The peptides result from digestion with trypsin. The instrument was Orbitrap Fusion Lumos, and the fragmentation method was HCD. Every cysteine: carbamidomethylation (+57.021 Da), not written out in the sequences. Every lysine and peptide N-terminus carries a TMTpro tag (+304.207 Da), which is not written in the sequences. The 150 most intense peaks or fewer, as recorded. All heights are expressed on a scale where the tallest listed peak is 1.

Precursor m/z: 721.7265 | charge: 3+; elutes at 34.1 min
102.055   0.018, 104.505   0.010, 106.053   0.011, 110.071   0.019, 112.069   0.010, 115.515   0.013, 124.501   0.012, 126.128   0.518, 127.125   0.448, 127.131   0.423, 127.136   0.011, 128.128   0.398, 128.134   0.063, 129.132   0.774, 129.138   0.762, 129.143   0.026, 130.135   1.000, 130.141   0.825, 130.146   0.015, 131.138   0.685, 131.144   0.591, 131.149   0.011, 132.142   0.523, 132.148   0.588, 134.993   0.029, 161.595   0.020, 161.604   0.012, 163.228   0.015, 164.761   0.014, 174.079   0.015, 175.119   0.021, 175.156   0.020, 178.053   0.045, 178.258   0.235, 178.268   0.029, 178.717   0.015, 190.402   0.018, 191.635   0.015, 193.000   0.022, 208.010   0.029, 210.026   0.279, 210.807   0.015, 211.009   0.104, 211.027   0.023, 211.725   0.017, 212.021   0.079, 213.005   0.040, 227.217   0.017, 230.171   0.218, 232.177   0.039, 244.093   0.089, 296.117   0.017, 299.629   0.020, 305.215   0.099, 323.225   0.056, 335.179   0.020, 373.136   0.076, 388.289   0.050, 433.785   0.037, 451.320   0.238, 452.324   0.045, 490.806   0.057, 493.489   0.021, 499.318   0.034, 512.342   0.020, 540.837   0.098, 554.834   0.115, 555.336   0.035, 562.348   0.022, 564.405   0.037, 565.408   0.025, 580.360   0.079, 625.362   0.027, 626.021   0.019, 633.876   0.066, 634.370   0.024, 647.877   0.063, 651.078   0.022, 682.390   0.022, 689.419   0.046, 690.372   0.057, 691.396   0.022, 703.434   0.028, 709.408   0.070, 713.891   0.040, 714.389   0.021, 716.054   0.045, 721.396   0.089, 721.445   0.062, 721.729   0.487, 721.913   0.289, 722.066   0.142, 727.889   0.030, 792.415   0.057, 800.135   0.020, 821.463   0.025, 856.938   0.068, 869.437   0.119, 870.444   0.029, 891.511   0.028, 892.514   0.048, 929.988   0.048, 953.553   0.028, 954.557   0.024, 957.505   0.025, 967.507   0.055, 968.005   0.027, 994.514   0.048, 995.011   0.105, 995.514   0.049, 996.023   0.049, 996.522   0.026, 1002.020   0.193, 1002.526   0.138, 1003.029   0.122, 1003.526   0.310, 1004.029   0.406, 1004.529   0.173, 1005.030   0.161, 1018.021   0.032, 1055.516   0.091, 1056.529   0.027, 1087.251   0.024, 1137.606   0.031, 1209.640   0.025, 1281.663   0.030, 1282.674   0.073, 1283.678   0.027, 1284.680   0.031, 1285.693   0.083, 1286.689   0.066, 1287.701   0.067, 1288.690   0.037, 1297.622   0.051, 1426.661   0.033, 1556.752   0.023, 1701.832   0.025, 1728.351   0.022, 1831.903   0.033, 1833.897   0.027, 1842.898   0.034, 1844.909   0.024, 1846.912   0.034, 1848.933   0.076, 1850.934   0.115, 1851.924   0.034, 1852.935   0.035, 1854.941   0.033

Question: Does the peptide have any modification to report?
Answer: The answer is no.

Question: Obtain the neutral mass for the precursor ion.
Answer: 2162.158 Da, where the mass equals 3 times (m/z − 1.00728).

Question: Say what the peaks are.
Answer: 130.14 reporter | 130.14 reporter | 129.13 reporter | 129.14 reporter | 131.14 reporter | 131.14 reporter | 132.15 reporter | 132.14 reporter | 126.13 reporter | 721.73 precursor^3 | 127.13 reporter | 127.13 reporter | 128.13 reporter | 451.32 y1 | 722.07 precursor^3 iso1 | 869.44 y4 | 554.83 b4^2 | 305.22 intact tag | 1055.52 y5 | 580.36 y2 | 709.41 y3 | 856.94 b8^2 | 647.88 b5^2 | 128.13 reporter | 792.42 b7^2 | 490.81 b3^2 | 1297.62 y7 | 716.05 precursor-NH3^3 | 452.32 y1 iso1 | 433.79 b2^2 | 555.34 b4^2 iso1 | 1426.66 y8 | 727.89 b6^2 | 870.44 y4 iso1 | 129.14 reporter | 691.40 y3-H2O | 562.35 y2-H2O | 102.06 imm(E) | 130.15 reporter | 131.15 reporter | 127.14 reporter

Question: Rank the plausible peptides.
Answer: KENQWCEEK [0.99]

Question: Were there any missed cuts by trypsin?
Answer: Yes: after K1 (1 in all).

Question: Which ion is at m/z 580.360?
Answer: m/z 580.360: y2, the last 2 residues (EK), charge 1+.

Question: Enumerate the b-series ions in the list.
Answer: b2, b3, b4, b5, b6, b7 and b8.

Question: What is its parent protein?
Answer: S-phase kinase-associated protein 1 (Skp1, Q9WTX5), residues 155 to 163.